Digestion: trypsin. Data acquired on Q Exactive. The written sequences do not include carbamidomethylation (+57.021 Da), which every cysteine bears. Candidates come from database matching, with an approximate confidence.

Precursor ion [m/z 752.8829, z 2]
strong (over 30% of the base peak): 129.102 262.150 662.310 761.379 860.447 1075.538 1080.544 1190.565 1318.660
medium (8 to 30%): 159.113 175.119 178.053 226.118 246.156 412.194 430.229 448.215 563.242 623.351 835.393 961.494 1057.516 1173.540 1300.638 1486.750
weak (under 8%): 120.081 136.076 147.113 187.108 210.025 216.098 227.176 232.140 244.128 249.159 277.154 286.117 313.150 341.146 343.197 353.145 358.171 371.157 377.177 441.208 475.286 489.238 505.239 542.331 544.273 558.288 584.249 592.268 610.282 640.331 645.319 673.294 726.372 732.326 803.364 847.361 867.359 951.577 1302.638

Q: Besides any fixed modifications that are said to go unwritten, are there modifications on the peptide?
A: No, none to report.

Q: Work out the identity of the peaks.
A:
ion	m/z
y(1) +R	175.119
y(2) +S	262.150
y(3) +D	377.177
y(4) +A	448.215
y(5) +D	563.242
y(6) +V	662.310
y(7) +V	761.379
y(8) +V	860.447
y(9) +T	961.494
y(10) +N	1075.538
y(11) +D	1190.565
y(12) +K	1318.660
b(2) +SV	187.108
b(4) +KD	430.229
b(5) +N	544.273
b(6) +T	645.319
y(11)-NH3	1173.540
y(12)-H2O	1300.638
b(7)-H2O	726.372
a(2)	159.113
internal NT	216.098
internal KD	244.128
internal VKD	343.197
internal KDN	358.171

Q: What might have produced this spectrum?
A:
#1 SVKDNTVVVDADSR (prob. 99%)